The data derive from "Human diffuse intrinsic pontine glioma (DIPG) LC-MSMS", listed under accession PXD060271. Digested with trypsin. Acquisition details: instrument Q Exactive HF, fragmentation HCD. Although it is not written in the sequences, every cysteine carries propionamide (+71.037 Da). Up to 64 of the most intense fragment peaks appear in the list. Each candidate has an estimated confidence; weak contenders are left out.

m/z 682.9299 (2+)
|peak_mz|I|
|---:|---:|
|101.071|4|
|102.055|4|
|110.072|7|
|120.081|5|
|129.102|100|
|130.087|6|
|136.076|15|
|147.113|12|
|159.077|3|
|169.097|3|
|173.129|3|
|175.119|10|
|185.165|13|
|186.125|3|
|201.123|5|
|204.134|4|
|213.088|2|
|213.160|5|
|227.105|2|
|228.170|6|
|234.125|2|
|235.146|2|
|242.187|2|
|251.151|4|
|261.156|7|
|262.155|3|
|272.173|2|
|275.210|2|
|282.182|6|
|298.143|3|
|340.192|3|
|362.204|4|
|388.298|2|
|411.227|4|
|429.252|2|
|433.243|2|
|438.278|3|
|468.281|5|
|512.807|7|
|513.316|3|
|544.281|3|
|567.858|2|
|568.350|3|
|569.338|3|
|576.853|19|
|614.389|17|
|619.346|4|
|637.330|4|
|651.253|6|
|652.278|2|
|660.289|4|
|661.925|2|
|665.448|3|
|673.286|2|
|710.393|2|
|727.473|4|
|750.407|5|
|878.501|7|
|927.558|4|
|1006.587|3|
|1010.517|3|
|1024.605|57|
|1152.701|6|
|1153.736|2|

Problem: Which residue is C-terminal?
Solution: Lysine [K].

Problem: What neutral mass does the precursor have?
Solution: That works out to 1363.845 Da: (m/z − 1.00728) × 2.

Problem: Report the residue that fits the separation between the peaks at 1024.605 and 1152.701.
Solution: The two peaks differ by 128.096; this matches lysine (K), residue mass 128.095.

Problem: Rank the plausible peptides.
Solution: IVKPAEIPELKK
Estimated confidence: 0.99

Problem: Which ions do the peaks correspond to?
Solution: 147.113 is y1, 275.210 is y2, 614.389 is y5, 727.473 is y6, 927.558 is y8, 1024.605 is y9, 512.807 is y9^2, 1152.701 is y10, 576.853 is y10^2, 213.160 is b2, 129.102 is y1-18, 130.087 is y1-17, 1006.587 is y9-18, 185.165 is a2, 298.143 is internal PAE, 411.227 is internal PAEI, 468.281 is internal PELK, 102.055 is E immonium

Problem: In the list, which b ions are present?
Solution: b2.

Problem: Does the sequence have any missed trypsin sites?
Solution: The count is 1, after K11.

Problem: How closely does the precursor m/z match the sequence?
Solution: By calculation the m/z is 682.9292, which means an error of +1.0 ppm.